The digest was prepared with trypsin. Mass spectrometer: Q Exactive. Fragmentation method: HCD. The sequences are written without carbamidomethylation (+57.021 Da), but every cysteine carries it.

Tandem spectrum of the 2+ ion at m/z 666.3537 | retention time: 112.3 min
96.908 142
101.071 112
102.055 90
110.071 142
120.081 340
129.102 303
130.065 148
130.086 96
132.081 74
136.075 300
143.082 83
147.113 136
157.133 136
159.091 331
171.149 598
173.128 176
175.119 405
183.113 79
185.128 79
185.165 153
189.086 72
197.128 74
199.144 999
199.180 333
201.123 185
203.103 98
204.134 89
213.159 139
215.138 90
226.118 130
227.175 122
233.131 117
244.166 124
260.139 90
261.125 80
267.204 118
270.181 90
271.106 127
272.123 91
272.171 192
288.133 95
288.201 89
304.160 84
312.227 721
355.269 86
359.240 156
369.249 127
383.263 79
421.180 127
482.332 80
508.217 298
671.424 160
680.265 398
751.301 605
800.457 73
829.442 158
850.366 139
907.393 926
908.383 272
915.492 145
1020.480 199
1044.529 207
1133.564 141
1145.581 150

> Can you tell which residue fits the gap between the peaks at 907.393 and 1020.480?
The two peaks differ by 113.087; this matches leucine or isoleucine (L/I), residue mass 113.084.

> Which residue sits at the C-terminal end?
Lysine, K.

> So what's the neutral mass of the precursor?
M = (m/z − 1.00728) × 2 = 1330.693 Da.

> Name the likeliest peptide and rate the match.
1. VVLIGVAGDSGCGK, 0.99

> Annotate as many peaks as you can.
147.113	y1 +K
204.134	y2 +G
508.217	y5 +SGC
680.265	y7 +GD
751.301	y8 +A
850.366	y9 +V
907.393	y10 +G
1020.480	y11 +I
1133.564	y12 +L
199.144	b2 +VV
312.227	b3 +L
482.332	b5 +IG
129.102	y1-18
130.086	y1-17
171.149	a2
185.165	VL-28 internal
199.180	LI-28 internal
213.159	VL internal
227.175	LI internal
270.181	IGV internal
383.263	VLIG internal

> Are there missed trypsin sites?
The peptide contains none.

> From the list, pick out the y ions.
y1, y2, y5, y7, y8, y9, y10, y11 and y12.

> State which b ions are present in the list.
b2, b3 and b5.

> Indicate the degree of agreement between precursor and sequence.
Calculated m/z 666.3530 implies an error of +1.0 ppm.